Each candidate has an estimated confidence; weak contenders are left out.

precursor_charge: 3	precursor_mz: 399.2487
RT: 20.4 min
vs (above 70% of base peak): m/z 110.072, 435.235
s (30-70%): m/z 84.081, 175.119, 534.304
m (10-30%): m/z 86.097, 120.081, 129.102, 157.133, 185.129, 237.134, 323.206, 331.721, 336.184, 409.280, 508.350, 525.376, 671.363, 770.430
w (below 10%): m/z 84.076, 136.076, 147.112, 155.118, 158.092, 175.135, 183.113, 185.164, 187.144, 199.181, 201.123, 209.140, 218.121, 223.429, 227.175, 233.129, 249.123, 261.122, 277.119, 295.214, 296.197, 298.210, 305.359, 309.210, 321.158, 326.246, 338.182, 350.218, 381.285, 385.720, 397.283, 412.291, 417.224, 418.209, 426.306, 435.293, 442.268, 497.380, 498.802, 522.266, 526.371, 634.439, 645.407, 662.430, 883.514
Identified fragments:
175.119  y1
338.182  y2
435.235  y3
218.121  y3²⁺
534.304  y4
671.363  y5
336.184  y5²⁺
498.802  y8²⁺
412.291  b4
525.376  b5
662.430  b6
331.721  b6²⁺
158.092  y1-NH3
321.158  y2-NH3
417.224  y3-H2O
418.209  y3-NH3
183.113  b2-NH3
508.350  b5-NH3
645.407  b6-NH3
323.206  b6-NH3²⁺
497.380  a5
634.439  a6
199.181  internal II-CO
209.140  internal HV-CO
227.175  internal II
233.129  internal PY-CO
237.134  internal HV
261.122  internal PY
326.246  internal VII
350.218  internal IHV
397.283  internal AVII
84.081  imm K-NH3
86.097  imm L/I
110.072  imm H
136.076  imm Y
Sequence: KAVIIHVPYR (0.60) / KAIVIHVPYR (0.40)
Two adjacent residues could be the other way round.

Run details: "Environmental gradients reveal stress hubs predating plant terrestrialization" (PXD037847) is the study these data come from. Recorded for this sample: organism: Mesotaenium endlicherianum; medium: Woods Hole medium; time: 23 days growth; setting: 22 °C, 70-80 µmol photons m-2 s-1. Protease for the digest: trypsin. The mass spectrometer used was Q Exactive HF, with HCD as the fragmentation method.